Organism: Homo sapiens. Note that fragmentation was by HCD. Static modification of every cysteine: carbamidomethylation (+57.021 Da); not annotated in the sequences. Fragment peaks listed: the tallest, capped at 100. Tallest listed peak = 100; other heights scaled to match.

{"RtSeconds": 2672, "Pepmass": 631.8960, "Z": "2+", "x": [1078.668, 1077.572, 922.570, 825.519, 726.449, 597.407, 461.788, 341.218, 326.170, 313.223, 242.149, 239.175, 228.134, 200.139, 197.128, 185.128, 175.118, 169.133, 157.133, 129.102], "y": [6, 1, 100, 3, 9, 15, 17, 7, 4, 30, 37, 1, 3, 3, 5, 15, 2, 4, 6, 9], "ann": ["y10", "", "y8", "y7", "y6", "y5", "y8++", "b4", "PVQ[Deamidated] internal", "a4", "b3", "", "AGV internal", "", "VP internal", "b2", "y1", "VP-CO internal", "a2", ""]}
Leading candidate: IAGVPVQ[Deamidated]PVLIR, probability 99%
Calculated monoisotopic mass: 1261.7758 Da; Matched intensity: 95%; Bonds covered: 7 of 11; Protein: Lysophospholipid acyltransferase LPCAT4 (LPCAT4, Q643R3); Organism: Homo sapiens; Measured neutral mass: 1261.777 Da; Order not fixed by the main ion series: I1-A2, P8-I11